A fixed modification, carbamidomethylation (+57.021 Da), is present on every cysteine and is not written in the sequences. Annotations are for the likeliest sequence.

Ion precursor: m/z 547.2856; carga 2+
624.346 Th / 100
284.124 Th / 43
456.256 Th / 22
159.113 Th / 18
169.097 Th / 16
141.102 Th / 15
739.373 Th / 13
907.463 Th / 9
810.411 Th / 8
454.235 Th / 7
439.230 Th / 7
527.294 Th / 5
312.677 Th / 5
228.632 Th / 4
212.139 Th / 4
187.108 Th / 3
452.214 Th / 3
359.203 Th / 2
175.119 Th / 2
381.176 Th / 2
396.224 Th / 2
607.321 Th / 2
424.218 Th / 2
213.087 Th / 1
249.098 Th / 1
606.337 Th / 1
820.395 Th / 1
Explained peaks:
175.119	y1
359.203	y3
456.256	y4
527.294	y5
624.346	y6
312.677	y6(2+)
739.373	y7
810.411	y8
907.463	y9
454.235	y9(2+)
187.108	b2
439.230	y4-NH3
606.337	y6-H2O
607.321	y6-NH3
169.097	b2-H2O
452.214	b5-H2O
159.113	a2
213.087	internal DP
284.124	internal PAD
381.176	internal PADP
Likeliest peptide: SVPADPAPPSR 0.99
Mods: none
Calculated mass: 1092.5564 Da
Explained intensity: 91%
Bond coverage: 8 of 10

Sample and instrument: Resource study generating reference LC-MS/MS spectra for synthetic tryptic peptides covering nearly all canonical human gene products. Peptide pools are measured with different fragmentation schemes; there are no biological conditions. Conditions of this sample: run type: standard. Fragmentation: HCD. Sample: chemically synthesised peptides.